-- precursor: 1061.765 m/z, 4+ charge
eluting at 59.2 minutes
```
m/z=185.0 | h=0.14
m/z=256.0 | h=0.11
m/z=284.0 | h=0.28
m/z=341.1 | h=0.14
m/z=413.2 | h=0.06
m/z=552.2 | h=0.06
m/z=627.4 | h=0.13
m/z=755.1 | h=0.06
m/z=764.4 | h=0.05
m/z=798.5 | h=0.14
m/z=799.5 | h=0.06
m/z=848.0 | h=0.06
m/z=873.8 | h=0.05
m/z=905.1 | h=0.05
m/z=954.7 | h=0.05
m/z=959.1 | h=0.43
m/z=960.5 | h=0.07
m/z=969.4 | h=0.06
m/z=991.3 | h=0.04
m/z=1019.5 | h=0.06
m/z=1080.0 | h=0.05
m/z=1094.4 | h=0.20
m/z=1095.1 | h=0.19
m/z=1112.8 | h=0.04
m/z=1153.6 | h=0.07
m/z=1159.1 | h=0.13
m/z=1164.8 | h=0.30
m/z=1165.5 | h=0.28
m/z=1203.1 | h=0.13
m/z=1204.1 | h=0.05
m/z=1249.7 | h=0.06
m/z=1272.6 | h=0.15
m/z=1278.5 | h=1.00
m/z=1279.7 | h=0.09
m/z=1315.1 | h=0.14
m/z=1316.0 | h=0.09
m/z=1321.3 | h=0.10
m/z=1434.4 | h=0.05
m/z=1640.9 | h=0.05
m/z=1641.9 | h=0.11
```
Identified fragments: y5 at 627.4; y6 +H at 764.4; y12²⁺ at 755.1; y13²⁺ +S at 798.5; y14²⁺ +V at 848.0; y24²⁺ at 1434.4; y28²⁺ at 1640.9; y28³⁺ at 1094.4; y30³⁺ +PN at 1164.8; y34³⁺ at 1321.3; b2 +[+42.0106]-AA at 185.0; b3 +V at 284.0; b4 +E at 413.2; y34-H2O³⁺ at 1315.1; a3 at 256.0; y10-H2O or y33³⁺ at 1278.5
Suggested sequence: [+42.0106]-AAVEPENPNPQSTEEEKETGQEIVSPDQYIKHPLQNR
P(correct): 90%
Calculated mass: 4243.0305 Da
Bonds covered: 11 of 36
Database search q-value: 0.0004
Order not shown by the fragments: A1-A2, P5-N7, P8-N9, P10-T13, E14-I23, P26-K31, P33-R37

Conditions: Organism: Xenopus laevis. The study asks why the histone variant H3.3, and in particular its serine 31, is required for Xenopus gastrulation. Biotinylated H3.3 N-terminal tail peptides (wild type, S31A, phospho-mimic S31D) were used as baits in pull-downs from interphase or mitotic Xenopus egg extracts to identify proteins attracted or repelled by the S31 change. Sample conditions: material: egg extract; extract: biotinylated H3.3 N-terminal tail peptide pull-down, streptavidin beads. For digestion, trypsin was used. Fragmentation by HCD; spectra measured on Orbitrap Fusion. Fragment masses are of low resolution, good to about 0.5 m/z.